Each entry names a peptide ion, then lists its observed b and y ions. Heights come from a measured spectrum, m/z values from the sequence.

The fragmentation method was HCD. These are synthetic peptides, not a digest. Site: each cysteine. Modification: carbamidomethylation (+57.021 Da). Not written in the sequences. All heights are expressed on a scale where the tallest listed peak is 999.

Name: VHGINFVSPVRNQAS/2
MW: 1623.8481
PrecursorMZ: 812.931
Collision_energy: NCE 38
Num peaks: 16
237.135 999 b2
294.156 779 b3
407.240 74 b4
476.256 23 b9 2+
521.283 67 b5
575.290 52 y5
668.352 87 b6
763.397 37 y14 2+
767.420 22 b7
771.411 232 y7
858.443 340 y8
957.511 227 y9
1104.580 157 y10
1218.623 368 y11
1331.707 111 y12
1388.728 482 y13

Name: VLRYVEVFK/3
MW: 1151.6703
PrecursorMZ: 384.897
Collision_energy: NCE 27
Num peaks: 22
147.113 234 y1
185.134 10 b3 2+
197.128 9 y3 2+
213.160 25 b2
261.650 1 y4 2+
266.666 15 b4 2+
294.181 286 y2
311.184 2 y5 2+
316.200 8 b5 2+
369.261 54 b3
380.721 15 b6 2+
393.250 107 y3
430.255 1 b7 2+
470.766 293 y7 2+
522.292 126 y4
527.308 999 y8 2+
532.324 87 b4
621.361 11 y5
631.393 42 b5
760.435 139 b6
784.424 10 y6
859.504 9 b7

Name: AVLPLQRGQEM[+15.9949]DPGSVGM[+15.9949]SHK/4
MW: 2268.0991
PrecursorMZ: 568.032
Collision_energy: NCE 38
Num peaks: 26
147.113 87 y1
171.113 999 b2
284.172 128 y2
284.197 91 b3
288.134 49 y5 2+
337.668 45 y6 2+
371.204 137 y3
381.184 35 y7 2+
409.695 23 y8 2+
458.221 411 y9 2+
515.735 17 y10 2+
518.239 44 y4
575.261 460 y5
589.252 8 y11 2+
630.293 10 y17 3+
662.644 27 y18 3+
674.329 152 y6
746.314 30 y14 2+
761.361 129 y7
818.383 198 y8
888.394 25 y16 2+
915.435 301 y9
944.936 32 y17 2+
993.462 11 y18 2+
993.475 11 b19 2+
1030.462 28 y10

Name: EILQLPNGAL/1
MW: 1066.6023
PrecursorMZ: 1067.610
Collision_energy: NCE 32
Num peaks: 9
243.134 205 b2
260.160 28 y3
356.218 152 b3
374.203 39 y4
471.256 999 y5
484.277 322 b4
584.340 212 y6
597.361 129 b5
936.515 23 b9